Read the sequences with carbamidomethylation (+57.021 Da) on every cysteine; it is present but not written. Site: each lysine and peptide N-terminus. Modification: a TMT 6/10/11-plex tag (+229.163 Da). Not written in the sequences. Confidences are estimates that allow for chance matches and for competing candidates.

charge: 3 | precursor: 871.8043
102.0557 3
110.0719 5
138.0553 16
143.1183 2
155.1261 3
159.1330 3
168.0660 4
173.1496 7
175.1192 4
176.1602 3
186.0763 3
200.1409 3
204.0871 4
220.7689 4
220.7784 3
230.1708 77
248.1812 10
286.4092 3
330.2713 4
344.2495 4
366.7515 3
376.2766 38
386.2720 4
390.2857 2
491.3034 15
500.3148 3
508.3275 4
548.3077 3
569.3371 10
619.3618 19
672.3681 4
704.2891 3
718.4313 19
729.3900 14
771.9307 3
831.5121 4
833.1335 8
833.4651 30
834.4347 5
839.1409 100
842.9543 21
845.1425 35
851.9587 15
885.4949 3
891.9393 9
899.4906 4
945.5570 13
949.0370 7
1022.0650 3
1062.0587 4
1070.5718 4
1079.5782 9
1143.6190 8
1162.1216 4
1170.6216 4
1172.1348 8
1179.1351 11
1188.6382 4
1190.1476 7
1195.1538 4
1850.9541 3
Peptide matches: {"RNS[Phospho]AKGCENLNLVQDK": 0.99}
Mods: phosphorylation on S3
Chemical formula: C98[13C]12H189N29[15N]3O36PS
Mass error: +7.5 ppm
Matched intensity: 58%
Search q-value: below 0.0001
Source protein: FMR1-interacting protein NUFIP2 (Nufip2, Q5F2E7)
Precursor neutral mass: 2612.391 Da
Ions assigned: 376.2766 y1, 491.3034 y2, 619.3618 y3, 718.4313 y4, 831.5121 y5, 945.5570 y6, 386.2720 b1, 500.3148 b2, 548.3077 b5 2+, 891.9393 b11 2+, 569.3371 b3-H3PO4, 672.3681 b8-H3PO4 2+, 729.3900 b9-H3PO4 2+, 842.9543 b11-H3PO4 2+, 899.4906 b12-H3PO4 2+, 949.0370 b13-H3PO4 2+, 1070.5718 b15-H3PO4 2+, 839.1409 precursor-H3PO4 3+, 102.0557 E immonium, 230.1708 tag ion

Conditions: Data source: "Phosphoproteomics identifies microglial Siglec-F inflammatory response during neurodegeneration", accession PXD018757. The sample was obtained from Mus musculus. Conditions of this sample: method: TMT labelled, phosphopeptide enrichment, LC-MS/MS. Proteins were cut into peptides with trypsin. Fragmentation was done with HCD.